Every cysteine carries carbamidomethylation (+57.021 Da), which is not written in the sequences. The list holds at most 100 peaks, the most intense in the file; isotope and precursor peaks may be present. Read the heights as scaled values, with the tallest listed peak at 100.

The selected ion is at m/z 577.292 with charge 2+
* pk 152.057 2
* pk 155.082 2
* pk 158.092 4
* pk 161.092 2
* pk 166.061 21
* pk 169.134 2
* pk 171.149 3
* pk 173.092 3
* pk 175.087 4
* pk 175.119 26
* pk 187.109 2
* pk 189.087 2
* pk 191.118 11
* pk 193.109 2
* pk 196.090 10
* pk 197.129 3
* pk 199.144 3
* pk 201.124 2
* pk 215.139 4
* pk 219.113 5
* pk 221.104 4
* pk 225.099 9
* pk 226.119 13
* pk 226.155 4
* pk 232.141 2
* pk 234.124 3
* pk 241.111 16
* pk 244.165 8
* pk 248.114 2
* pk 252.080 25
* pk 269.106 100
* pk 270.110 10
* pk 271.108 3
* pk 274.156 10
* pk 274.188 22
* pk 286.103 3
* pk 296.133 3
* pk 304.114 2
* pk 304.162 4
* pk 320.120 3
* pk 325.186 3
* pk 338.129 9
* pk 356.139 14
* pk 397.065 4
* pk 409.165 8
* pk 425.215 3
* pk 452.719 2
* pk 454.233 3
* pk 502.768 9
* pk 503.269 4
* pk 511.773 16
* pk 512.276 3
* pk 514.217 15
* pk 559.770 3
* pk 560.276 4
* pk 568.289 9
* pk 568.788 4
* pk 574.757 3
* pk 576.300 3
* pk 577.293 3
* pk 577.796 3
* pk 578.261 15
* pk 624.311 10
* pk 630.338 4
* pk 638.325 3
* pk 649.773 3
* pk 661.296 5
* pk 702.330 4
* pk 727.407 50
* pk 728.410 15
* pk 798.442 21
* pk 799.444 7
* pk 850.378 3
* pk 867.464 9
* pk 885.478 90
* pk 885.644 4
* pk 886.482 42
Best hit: MHSAPQVEVR, probability 99%
Modifications: none | Matched intensity: 68% | Cleavages seen: 6 of 9 | Measured neutral mass: 1152.569 Da
Interpreted peaks:
ion	m/z
b2	269.106
y8	885.478
y6	727.407
y8 M+1	886.482
y1	175.119
y2	274.188
y7	798.442
a2	241.111
y9++	511.773
y6 M+1	728.410
b3	356.139
internal PQ	226.119
b2 M+1	270.110
internal HS	225.099
b3-H2O	338.129
p-H2O++	568.289
y8-H2O	867.464
y9-H2O++	502.768
b4-H2O	409.165
y7 M+1	799.444
y9-H2O++ M+1	503.269
p-H2O++ M+1	568.788
y1-NH3	158.092
p++	577.293
internal PQV	325.186
p++ M+1	577.796
internal HSA	296.133
y9++ M+1	512.276

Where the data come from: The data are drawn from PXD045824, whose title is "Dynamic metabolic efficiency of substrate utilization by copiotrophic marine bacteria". The study covers Alteromonas macleodii and Ruegeria pomeroyi DSS-3. Recorded for this sample: strain: DSS-3; material: cells; medium: acetate. For digestion, trypsin was used. Run on Orbitrap Fusion.